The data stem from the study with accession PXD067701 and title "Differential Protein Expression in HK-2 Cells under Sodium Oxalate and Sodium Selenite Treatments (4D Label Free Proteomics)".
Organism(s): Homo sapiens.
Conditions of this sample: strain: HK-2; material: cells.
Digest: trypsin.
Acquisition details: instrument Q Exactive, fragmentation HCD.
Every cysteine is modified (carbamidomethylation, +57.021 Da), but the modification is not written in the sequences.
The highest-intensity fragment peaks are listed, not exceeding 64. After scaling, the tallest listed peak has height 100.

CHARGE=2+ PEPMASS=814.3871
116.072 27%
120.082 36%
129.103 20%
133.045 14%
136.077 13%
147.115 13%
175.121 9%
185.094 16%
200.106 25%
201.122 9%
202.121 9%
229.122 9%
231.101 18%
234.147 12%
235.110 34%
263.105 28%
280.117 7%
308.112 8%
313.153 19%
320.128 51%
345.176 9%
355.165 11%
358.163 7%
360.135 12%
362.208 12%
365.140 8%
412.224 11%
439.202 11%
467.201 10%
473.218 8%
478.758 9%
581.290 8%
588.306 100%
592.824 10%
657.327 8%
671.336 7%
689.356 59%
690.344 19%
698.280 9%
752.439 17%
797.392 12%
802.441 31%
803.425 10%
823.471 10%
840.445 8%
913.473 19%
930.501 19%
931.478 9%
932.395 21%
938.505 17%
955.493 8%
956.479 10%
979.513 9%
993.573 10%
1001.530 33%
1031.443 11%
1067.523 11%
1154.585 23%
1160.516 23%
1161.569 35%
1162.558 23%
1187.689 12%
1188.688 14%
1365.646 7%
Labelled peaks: 120.082 is immonium F | 129.103 is y1-H2O | 133.045 is immonium C(cam) | 147.115 is y1 | 200.106 is internal AQ | 234.147 is y2 | 235.110 is a2 | 263.105 is b2 | 280.117 is internal FC-CO | 308.112 is internal FC | 320.128 is b3 | 355.165 is internal PEQ | 360.135 is internal CAQ | 362.208 is y3 | 439.202 is a4 | 467.201 is b4 | 581.290 is y10++ | 588.306 is y5 | 689.356 is y6 | 802.441 is y7 | 913.473 is y8-NH3 | 930.501 is y8 | 1001.530 is y9 | 1161.569 is y10
Candidate peptides:
  DFGFCAQITPEQSK (prob. 0.99)
PTMs: only the fixed ones; Elemental formula: C71H106N18O24S; Backbone bonds with an ion: 11 of 13; Neutral mass: 1626.760 Da; Specificity: one end was not made by the enzyme; Stretches of unproven order: D1-F2, P10-E11